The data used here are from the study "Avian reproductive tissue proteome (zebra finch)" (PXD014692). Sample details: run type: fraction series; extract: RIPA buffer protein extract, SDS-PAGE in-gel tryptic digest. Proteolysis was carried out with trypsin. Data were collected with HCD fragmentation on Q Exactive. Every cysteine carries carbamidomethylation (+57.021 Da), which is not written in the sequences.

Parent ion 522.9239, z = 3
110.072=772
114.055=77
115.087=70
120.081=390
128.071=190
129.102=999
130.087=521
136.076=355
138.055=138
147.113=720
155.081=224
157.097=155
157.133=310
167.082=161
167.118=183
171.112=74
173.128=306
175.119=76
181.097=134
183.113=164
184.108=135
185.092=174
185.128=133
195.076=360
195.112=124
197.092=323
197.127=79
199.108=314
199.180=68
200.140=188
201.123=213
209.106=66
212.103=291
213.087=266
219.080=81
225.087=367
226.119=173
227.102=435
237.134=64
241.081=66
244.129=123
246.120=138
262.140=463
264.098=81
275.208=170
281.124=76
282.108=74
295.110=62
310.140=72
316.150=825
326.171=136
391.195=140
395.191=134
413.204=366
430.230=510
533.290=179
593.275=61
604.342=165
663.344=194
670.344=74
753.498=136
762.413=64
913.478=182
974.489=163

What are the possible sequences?
LAM(ox)FNPDVSWDKK [confident]

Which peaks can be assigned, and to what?
y1-H2O: 129.102
y1: 147.113
y1-NH3: 130.087
imm(F): 120.081
a2: 157.133
y5: 663.344
b2-H2O: 167.118
y2: 275.208
y8: 974.489
b2: 185.128
y6: 762.413
b5: 593.275

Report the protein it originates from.
Cytochrome c oxidase subunit NDUFA4 (B5G3T0), residues 37 to 49 (not unique: other genes encoding it, 1).

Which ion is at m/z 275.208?
m/z 275.208 is assigned as y2, that is, the last 2 residues (KK), charge 1+.